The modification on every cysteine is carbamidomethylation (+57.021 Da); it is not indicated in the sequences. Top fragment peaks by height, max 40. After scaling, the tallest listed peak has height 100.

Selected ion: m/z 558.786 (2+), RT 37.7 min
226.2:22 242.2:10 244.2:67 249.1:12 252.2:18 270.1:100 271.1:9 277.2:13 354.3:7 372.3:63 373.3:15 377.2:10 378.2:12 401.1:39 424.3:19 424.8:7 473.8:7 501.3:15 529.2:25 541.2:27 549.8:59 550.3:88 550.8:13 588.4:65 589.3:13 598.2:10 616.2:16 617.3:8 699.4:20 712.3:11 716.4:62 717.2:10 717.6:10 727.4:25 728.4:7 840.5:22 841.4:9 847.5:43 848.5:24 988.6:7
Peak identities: 244.2 (y2+ +PK), 372.3 (y3+ +K), 501.3 (y4+ +E), 588.4 (y5+ +S), 716.4 (y6+ +Q), 847.5 (y7+ +M), 424.3 (y7++), 270.1 (b2+ +(+27.99)-LQ), 401.1 (b3+ +M), 529.2 (b4+ +Q), 616.2 (b5+ +S), 226.2 (y2-H2O+), 354.3 (y3-H2O+), 699.4 (y6-NH3+), 252.2 (b2-H2O+), 598.2 (b5-H2O+), 727.4 (b6-H2O+), 242.2 (a2+), 550.3 (parent-H2O++), 589.3 (y5+ iso1), 617.3 (b5+ iso1), 848.5 (y7+ iso1)
Candidate sequences:
  (+27.99)-LQMQSEKPK - 90%
Chemical formula: C47H81N13O16S
Share of listed intensity explained: 74%
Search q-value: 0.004
Residues the ladder does not order: L1-Q2, P8-K9

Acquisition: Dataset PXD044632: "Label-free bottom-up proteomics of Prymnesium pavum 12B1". Source organism: Prymnesium parvum. The sample: strain: 12B1; material: lyophilized cell pellet; extract: tryptic peptides (urea/SDS lysate). Enzymatic digestion was performed using trypsin. Measured on Orbitrap Fusion (CID). MS2 resolution: low (0.5 m/z tolerance).